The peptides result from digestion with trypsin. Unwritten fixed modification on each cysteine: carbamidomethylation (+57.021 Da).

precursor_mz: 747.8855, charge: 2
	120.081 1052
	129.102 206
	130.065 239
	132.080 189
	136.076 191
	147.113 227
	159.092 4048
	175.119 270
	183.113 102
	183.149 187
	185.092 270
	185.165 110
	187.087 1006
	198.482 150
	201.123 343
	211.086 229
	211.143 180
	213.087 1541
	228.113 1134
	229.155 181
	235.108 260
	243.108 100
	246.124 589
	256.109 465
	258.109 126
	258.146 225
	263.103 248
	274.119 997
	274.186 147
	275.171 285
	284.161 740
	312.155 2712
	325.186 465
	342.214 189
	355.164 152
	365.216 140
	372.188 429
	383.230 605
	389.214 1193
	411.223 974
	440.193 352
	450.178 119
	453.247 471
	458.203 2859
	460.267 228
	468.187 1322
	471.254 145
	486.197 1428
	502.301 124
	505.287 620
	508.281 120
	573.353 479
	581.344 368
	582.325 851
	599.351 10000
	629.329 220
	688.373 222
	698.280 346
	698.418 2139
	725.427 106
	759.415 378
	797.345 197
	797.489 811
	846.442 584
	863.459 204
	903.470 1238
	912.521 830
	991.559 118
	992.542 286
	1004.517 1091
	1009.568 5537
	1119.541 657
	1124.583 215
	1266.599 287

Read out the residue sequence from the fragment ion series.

The precursor m/z of 747.8855 at charge 2+ translates to a neutral mass of 1493.756 Da.

y ladder, starting at 19.018 for water plus a proton, read from the C-terminus:
y1 147.113: +128.095 = K
y2 275.171: +128.058 = Q
y3 389.214: +114.043 = N
y4 502.301: +113.087 = L/I
y5 599.351: +97.050 = P
y6 698.418: +99.067 = V
y7 797.489: +99.071 = V
y8 912.521: +115.032 = D
y9 1009.568: +97.047 = P
Delta mass, final y ion to intact peptide (MH+): 485.20 = a gap, left open

b series | from N-terminus | start H+ (1.007):
b2 213.087: +212.080 = tentatively D + P, order unknown
b4 486.197: +273.110 = tentatively C(+57.02) + L/I, or S + W, order unknown
b6 698.280: +212.083 = tentatively D + P, order unknown
b7 797.345: +99.065 = V

These singly charged ions give only part of the sequence: <212.080><273.110>PDVVPLNQK. L is written for L/I.

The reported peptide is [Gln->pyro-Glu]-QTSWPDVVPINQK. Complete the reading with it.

212.080 = [Gln->pyro-Glu]-QT (calculated 212.080)
273.110 = SW (calculated 273.111)
Total: 1493.751 Da calculated, 1493.756 Da from the precursor.

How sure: 0.99
Matched peaks:
129.10: y1-H2O
147.11: y1
159.09: Imm-W
183.15: internal-PI-CO
185.09: a2
211.14: internal-PI
213.09: b2
243.11: internal-NQ
246.12: internal-SW-CO
256.11: internal-SW-H2O
258.15: y2-NH3
274.12: internal-SW
275.17: y2
312.16: internal-PDV
325.19: internal-PIN
372.19: y3-NH3
389.21: y3
411.22: internal-PDVV
453.25: internal-PINQ
458.20: a4
468.19: b4-H2O
486.20: b4
502.30: y4
505.29: y9++
582.33: y5-NH3
599.35: y5
698.28: b6
698.42: y6
797.35: b7
797.49: y7
912.52: y8
991.56: y9-H2O
992.54: y9-NH3
1009.57: y9